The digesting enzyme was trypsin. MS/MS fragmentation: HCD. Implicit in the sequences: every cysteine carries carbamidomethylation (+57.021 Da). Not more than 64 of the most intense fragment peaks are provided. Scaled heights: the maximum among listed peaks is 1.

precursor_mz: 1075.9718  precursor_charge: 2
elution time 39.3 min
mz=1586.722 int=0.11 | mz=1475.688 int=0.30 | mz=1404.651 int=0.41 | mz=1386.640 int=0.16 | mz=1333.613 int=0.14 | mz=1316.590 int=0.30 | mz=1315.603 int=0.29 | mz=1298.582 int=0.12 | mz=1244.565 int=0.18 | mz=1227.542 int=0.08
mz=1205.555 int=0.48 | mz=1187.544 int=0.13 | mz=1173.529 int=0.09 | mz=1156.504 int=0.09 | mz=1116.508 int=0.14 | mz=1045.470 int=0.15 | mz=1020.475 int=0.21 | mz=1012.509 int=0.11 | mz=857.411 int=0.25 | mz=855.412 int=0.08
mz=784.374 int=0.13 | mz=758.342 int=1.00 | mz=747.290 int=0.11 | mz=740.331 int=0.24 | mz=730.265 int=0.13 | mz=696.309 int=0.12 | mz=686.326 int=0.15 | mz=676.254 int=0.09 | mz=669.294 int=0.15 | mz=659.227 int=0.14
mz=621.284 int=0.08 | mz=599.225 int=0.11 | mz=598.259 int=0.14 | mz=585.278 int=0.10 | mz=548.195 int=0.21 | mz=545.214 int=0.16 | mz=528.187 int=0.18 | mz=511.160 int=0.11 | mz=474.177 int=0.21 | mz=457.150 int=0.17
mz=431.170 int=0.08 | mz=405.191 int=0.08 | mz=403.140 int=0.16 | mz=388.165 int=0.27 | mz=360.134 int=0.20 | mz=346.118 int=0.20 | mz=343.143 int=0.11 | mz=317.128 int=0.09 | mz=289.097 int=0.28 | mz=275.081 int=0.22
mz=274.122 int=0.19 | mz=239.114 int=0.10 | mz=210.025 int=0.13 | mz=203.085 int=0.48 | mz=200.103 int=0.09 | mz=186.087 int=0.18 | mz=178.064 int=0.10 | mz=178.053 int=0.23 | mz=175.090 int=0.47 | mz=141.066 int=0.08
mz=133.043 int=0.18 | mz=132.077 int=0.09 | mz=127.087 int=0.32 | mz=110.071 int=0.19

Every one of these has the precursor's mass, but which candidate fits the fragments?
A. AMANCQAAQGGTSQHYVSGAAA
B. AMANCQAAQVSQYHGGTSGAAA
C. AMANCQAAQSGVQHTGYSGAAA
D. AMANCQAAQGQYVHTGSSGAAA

Answer: D
Matched b and y fragment ions: 10 for A, 11 for B, 10 for C and 14 for D.

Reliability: 99%
Assignments:
- 110.071: imm H
- 133.043: imm C(cam)
- 175.090: a2
- 186.087: int. AN
- 200.103: int. QA
- 203.085: b2
- 239.114: int. HT
- 274.122: b3
- 275.081: int. NC
- 289.097: int. CQ
- 317.128: int. MAN
- 346.118: int. ANC
- 360.134: int. CQA
- 388.165: b4
- 403.140: int. NCQ
- 431.170: int. CQAA
- 474.177: int. ANCQ
- 548.195: b5
- 621.284: y8
- 659.227: b6-17
- 676.254: b6
- 730.265: b7-17
- 740.331: y9-18
- 747.290: b7
- 758.342: y9
- 857.411: y10
- 1020.475: y11
- 1187.544: y13-18
- 1205.555: y13
- 1315.603: y14-18
- 1316.590: y14-17
- 1333.613: y14
- 1386.640: y15-18
- 1404.651: y15
- 1475.688: y16
- 1586.722: y17-17